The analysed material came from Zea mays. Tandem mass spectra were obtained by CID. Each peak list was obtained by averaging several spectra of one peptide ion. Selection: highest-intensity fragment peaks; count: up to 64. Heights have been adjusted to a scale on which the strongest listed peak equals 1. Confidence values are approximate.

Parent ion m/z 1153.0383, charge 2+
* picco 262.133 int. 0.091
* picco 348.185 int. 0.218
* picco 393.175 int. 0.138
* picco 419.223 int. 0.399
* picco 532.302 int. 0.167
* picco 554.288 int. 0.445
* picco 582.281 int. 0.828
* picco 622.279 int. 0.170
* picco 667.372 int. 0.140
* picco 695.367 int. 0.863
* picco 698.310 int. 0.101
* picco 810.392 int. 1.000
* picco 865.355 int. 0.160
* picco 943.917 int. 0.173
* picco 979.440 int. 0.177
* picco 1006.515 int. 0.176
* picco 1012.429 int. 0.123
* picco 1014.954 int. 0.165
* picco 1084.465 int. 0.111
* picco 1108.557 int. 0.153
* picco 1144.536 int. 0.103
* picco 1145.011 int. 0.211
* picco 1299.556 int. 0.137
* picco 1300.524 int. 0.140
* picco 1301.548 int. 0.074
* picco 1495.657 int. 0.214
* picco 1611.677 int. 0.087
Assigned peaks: [(262.133, "y2"), (393.175, "y3"), (622.279, "y5"), (865.355, "y7"), (1012.429, "y8"), (1495.657, "y13"), (943.917, "y16++"), (979.440, "y17++"), (1014.954, "y18++"), (348.185, "b3"), (419.223, "b4"), (582.281, "b5"), (695.367, "b6"), (810.392, "b7"), (1006.515, "b9"), (554.288, "a5"), (667.372, "a6")]
Ranking: {"IYAAYIDPVTN[Deamidated]AFDQTQMDK": "98%"}
Mods: deamidation on N11
Formula: C103H153N23O35S
Order not fixed by the main ion series: I1-Y2, P8-V9, T10-A12, D14-Q15, T16-Q17, D19-K20